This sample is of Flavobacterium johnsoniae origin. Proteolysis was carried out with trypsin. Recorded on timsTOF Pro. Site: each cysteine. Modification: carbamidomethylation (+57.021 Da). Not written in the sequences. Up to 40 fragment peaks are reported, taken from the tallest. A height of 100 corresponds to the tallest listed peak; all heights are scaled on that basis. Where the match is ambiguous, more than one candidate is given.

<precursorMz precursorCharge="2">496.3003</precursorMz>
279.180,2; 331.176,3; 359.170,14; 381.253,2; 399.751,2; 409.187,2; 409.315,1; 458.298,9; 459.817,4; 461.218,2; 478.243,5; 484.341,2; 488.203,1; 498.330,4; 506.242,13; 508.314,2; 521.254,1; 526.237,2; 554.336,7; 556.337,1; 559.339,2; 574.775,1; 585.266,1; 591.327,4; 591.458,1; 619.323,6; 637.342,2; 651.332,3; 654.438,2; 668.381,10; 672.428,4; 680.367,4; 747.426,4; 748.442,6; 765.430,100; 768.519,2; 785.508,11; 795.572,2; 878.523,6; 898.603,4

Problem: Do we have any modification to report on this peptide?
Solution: No, none.

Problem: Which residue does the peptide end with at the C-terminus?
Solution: Lysine, written K.

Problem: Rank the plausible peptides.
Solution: ILPNFFLK - 95%

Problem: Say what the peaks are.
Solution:
359.170	internal PNF
409.187	internal NFF
506.242	internal PNFF
554.336	y4
619.323	internal PNFFL
668.381	y5
765.430	y6
878.523	y7

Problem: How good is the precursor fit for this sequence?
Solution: We calculate m/z 496.3024, so the error is -4.2 ppm.

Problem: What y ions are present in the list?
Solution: y4, y5, y6 and y7.

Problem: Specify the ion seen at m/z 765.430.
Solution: For m/z 765.430, the assignment is y6: the last 6 residues (PNFFLK), charge 1+.